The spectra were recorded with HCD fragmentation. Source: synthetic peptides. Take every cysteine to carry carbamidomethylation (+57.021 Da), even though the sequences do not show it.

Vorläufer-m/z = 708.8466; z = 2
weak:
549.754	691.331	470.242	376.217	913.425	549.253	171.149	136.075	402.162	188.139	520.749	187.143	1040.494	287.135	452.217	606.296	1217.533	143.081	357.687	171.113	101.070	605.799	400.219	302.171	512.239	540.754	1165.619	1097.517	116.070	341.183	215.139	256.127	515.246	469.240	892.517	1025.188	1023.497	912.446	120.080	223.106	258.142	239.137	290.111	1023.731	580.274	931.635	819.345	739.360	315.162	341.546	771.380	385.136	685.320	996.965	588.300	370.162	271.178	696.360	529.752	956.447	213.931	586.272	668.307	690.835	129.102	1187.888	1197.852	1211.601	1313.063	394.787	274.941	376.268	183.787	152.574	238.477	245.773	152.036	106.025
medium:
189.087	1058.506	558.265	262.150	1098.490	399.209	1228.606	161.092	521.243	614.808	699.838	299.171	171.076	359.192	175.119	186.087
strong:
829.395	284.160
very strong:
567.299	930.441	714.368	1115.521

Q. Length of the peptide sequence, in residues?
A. 13 residues long.

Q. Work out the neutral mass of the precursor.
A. (m/z − 1.00728) × 2 = 1415.679 Da.

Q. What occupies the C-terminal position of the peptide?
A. It is arginine (R).

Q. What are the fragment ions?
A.
- y1 +R, 175.119
- y2 +S, 262.150
- y3 +H, 399.209
- y4 +A, 470.242
- y5 +P, 567.299
- y6 +F, 714.368
- y6²⁺, 357.687
- y7 +D, 829.395
- y8 +T, 930.441
- y9 +Q, 1058.506
- y9²⁺, 529.752
- y10 +G, 1115.521
- y10²⁺, 558.265
- y11 +L, 1228.606
- y11²⁺, 614.808
- b2 +ST, 189.087
- b3 +L, 302.171
- b4 +G, 359.192
- b6 +QT, 588.300
- y6-H2O, 696.360
- y9-H2O, 1040.494
- y9-H2O²⁺, 520.749
- y9-NH3²⁺, 521.243
- y10-H2O, 1097.517
- y10-NH3, 1098.490
- y10-H2O²⁺, 549.253
- y10-NH3²⁺, 549.754
- y11-H2O²⁺, 605.799
- y11-NH3²⁺, 606.296
- b2-H2O, 171.076
- b3-H2O, 284.160
- b4-H2O, 341.183
- b5-H2O, 469.240
- b7-H2O, 685.320
- a2, 161.092
- parent-H2O²⁺, 699.838
- internal LG, 171.113
- internal GQ, 186.087
- internal TL-CO, 187.143
- internal TL, 215.139
- internal GQT, 287.135
- internal LGQ, 299.171
- internal TLGQ, 400.219
- internal GQTD, 402.162
- imm Q, 101.070
- imm F, 120.080

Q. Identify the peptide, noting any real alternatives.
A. STLGQTDFPAHSR
Est. probability: 99%
Other contenders: n/a

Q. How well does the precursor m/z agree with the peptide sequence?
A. Calculated m/z 708.8469 implies an error of -0.5 ppm.

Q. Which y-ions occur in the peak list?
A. y1, y2, y3, y4, y5, y6, y7, y8, y9, y10 and y11.

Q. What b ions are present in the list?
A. b2, b3, b4 and b6.